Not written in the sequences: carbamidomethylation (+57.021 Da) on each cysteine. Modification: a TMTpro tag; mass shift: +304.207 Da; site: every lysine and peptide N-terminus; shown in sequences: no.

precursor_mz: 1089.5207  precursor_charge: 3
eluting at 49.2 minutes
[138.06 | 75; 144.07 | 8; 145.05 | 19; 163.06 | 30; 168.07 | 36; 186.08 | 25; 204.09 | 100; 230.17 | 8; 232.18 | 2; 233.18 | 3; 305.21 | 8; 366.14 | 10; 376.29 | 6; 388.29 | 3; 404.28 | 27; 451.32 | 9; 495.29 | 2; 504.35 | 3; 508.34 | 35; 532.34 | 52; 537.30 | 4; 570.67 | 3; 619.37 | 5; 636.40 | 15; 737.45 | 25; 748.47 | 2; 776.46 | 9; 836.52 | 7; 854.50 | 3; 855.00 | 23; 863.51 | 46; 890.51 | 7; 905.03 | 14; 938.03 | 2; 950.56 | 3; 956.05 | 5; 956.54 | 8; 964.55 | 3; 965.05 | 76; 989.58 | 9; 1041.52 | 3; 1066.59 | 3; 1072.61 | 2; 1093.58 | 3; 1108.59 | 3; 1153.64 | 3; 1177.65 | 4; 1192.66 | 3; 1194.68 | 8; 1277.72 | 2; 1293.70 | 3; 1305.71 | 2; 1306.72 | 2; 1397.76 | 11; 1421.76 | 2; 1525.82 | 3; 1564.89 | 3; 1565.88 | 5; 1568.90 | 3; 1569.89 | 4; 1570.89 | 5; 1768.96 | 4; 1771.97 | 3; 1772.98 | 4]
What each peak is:
HexNAc oxonium 204.09
Y1^2 965.05
HexNAc fragment oxonium 138.06
b2 532.34
Y0^2 863.51
HexNAc-2H2O oxonium 168.07
y2 508.34
b1 404.28
y4 737.45
HexNAc-H2O oxonium 186.08
y3 636.40
HexHexNAc oxonium 366.14
y1 451.32
b6 989.58
b4 776.46
HexNAc fragment oxonium 144.07
tag ion 305.21
y8 1194.68
b5 890.51
y5 836.52
a1 376.29
y3-17 619.37
y8-17 1177.65
Y2^2 1066.59
a2 504.35
y6 950.56
a4 748.47
y9-17 M+1 1306.72
y9-17 1305.71
b7-18 1072.61
Possible sequences:
1) VQPFN[Glycan:HexNAc2Hex7]VTQGK [90%]
Modified residues: an N-glycan of composition HexNAc2Hex7 on N5; Chemical formula: C124[13C]14H226N18[15N]4O66; Calculated monoisotopic mass: 3265.5356 Da; Error: +1.4 ppm; Matched intensity: 76%; Backbone bonds with an ion: 8 of 9; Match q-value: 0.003; Protein's organism: Homo sapiens; Neutral mass: 3265.540 Da; Residues whose order the peaks leave open: P3-F4

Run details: Sample organism: Homo sapiens. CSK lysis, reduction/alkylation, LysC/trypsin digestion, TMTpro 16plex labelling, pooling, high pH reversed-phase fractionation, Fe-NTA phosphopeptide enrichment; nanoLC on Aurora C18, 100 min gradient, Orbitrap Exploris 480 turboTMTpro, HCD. Conditions of this sample: strain: HEC-50B; material: cells; time: 12 days culture; extract: phosphopeptides (Fe-NTA enrichment); mixed conditions: wild type and MAPK14 knockout, 2D monolayer and 3D spheroid; fraction: 4. Proteolysis was carried out with trypsin. The instrument in this experiment was Orbitrap Exploris 480; ions were fragmented by HCD.